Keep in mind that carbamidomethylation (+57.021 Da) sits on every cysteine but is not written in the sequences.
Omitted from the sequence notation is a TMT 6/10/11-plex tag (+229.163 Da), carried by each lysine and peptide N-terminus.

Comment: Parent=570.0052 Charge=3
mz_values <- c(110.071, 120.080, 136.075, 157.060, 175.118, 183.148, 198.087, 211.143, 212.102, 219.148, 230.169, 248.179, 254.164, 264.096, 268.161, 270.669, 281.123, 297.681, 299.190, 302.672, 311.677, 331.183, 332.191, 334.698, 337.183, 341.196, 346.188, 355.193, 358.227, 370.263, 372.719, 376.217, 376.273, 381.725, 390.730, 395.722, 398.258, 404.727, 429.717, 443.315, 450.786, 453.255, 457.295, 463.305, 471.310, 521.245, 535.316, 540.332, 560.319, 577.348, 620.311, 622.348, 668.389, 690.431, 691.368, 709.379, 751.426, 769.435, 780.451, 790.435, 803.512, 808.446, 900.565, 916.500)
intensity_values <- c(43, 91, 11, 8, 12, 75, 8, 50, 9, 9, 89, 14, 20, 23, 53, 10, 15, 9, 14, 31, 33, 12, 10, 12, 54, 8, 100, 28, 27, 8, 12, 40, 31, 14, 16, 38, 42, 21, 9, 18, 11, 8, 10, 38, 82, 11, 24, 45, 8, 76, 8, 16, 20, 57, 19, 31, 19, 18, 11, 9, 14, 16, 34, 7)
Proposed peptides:
- S[Dehydrated]VHSSVPLLNSK [strong, 90%]
Modifications: dehydration on S1
Chemical formula: C71[13C]8H132N18[15N]2O21
Monoisotopic mass: 1707.0085 Da
Intensity explained: 60%
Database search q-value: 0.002
Order not fixed by the main ion series: none
Annotated peaks: 110.071 [immonium H], 183.148 [internal-PL-CO], 211.143 [internal-PL], 230.169 [tag ion], 268.161 [b_3 2+], 299.190 [b_1], 302.672 [b_4-H2O 2+], 311.677 [b_4 2+], 346.188 [b_5-H2O 2+], 355.193 [b_5 2+], 370.263 [a_2], 376.273 [y_1], 395.722 [b_6-H2O 2+], 398.258 [b_2], 404.727 [b_6 2+], 450.786 [y_6 2+], 453.255 [b_7 2+], 463.305 [y_2], 535.316 [b_3], 560.319 [y_3-NH3], 577.348 [y_3], 622.348 [b_4], 690.431 [y_4], 691.368 [b_5-H2O], 709.379 [b_5], 780.451 [a_6], 790.435 [b_6-H2O], 803.512 [y_5], 808.446 [b_6], 900.565 [y_6]

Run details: The sample derives from Mus musculus. Conditions of this sample: material: CD4+ T cell blasts; extract: streptavidin affinity purification; mixed: p110δ-AviTag vs control pull-down, unstimulated vs TCR-stimulated. The digest was prepared with trypsin. Instrument: Q Exactive Plus (fragmentation by HCD).